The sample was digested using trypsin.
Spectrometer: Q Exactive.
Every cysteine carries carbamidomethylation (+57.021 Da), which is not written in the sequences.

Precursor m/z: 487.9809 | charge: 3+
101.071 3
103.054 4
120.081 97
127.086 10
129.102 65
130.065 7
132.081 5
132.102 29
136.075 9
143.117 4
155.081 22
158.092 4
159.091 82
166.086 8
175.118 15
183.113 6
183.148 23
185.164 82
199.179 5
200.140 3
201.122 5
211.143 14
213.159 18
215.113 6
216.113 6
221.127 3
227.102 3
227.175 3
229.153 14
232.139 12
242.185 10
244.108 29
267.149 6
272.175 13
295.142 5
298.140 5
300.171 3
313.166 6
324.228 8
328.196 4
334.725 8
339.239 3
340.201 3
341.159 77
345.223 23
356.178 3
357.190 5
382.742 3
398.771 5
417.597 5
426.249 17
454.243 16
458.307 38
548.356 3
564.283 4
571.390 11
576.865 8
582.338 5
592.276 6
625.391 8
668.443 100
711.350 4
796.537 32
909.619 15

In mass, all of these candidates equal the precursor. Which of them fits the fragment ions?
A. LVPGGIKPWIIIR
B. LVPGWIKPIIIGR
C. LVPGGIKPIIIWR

LVPGWIKPIIIGR, candidate B.

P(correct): 0.99
Ion assignments:
175.12,y1
232.14,y2
345.22,y3
458.31,y4
571.39,y5
668.44,y6
334.73,y6²⁺
796.54,y7
398.77,y7²⁺
909.62,y8
548.36,y9²⁺
576.87,y10²⁺
625.39,y11²⁺
213.16,b2
158.09,y1-NH3
215.11,y2-NH3
328.20,y3-NH3
185.16,a2
127.09,internal-PG-CO
155.08,internal-PG
183.15,internal-PI-CO
199.18,internal-II-CO
211.14,internal-PI
216.11,internal-GW-CO
227.18,internal-II
242.19,internal-IK
244.11,internal-GW
272.18,internal-WI-CO
300.17,internal-WI
324.23,internal-PII
339.24,internal-IKP
341.16,internal-PGW
357.19,internal-GWI
454.24,internal-PGWI
582.34,internal-PGWIK
159.09,immonium W